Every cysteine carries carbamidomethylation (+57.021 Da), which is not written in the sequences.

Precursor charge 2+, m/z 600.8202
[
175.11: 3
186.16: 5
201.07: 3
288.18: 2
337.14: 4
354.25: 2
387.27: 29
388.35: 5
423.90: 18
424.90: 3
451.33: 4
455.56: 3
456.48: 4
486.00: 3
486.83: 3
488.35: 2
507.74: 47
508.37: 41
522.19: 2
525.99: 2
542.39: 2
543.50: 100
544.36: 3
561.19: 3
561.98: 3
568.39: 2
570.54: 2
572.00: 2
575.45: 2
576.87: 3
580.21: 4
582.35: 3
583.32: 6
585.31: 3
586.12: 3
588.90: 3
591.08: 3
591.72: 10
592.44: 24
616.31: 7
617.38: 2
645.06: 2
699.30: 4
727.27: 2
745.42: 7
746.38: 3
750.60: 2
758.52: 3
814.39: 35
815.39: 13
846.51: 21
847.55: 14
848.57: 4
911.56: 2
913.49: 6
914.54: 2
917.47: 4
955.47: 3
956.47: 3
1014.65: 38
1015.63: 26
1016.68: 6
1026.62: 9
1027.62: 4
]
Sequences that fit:
1) DLAREGGDVIR 0.99
Mods: none
Theoretical neutral mass: 1199.6258 Da
Explained intensity: 43%
Bond coverage: 7 of 10
Protein: Ribulose bisphosphate carboxylase large chain (rbcL, P00877)
Position in protein: 436-446
Organism: Chlamydomonas reinhardtii
Neutral mass: 1199.626 Da
Matched peaks:
[
175.11: 3 <y1>
186.16: 5 <none>
201.07: 3 <a2>
288.18: 2 <y2>
337.14: 4 <none>
354.25: 2 <none>
387.27: 29 <y3>
388.35: 5 <y3 13C>
423.90: 18 <none>
424.90: 3 <none>
451.33: 4 <none>
455.56: 3 <none>
456.48: 4 <none>
486.00: 3 <none>
486.83: 3 <none>
488.35: 2 <none>
507.74: 47 <none>
508.37: 41 <none>
522.19: 2 <none>
525.99: 2 <none>
542.39: 2 <y5-NH3>
543.50: 100 <y10++>
544.36: 3 <none>
561.19: 3 <none>
561.98: 3 <none>
568.39: 2 <b5-NH3>
570.54: 2 <none>
572.00: 2 <none>
575.45: 2 <none>
576.87: 3 <none>
580.21: 4 <none>
582.35: 3 <none>
583.32: 6 <none>
585.31: 3 <b5>
586.12: 3 <none>
588.90: 3 <none>
591.08: 3 <none>
591.72: 10 <precursor-H2O++>
592.44: 24 <none>
616.31: 7 <y6>
617.38: 2 <y6 13C>
645.06: 2 <none>
699.30: 4 <b7>
727.27: 2 <none>
745.42: 7 <y7>
746.38: 3 <y7 13C>
750.60: 2 <none>
758.52: 3 <none>
814.39: 35 <b8>
815.39: 13 <b8 13C>
846.51: 21 <none>
847.55: 14 <none>
848.57: 4 <none>
911.56: 2 <none>
913.49: 6 <b9>
914.54: 2 <b9 13C>
917.47: 4 <none>
955.47: 3 <none>
956.47: 3 <none>
1014.65: 38 <none>
1015.63: 26 <none>
1016.68: 6 <none>
1026.62: 9 <b10>
1027.62: 4 <b10 13C>
]

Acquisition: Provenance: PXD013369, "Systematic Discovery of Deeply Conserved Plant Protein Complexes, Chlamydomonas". The sample under study is from Chlamydomonas reinhardtii. The protein sample was treated with trypsin for digestion. The fragment scans are low resolution (about ±0.5 m/z).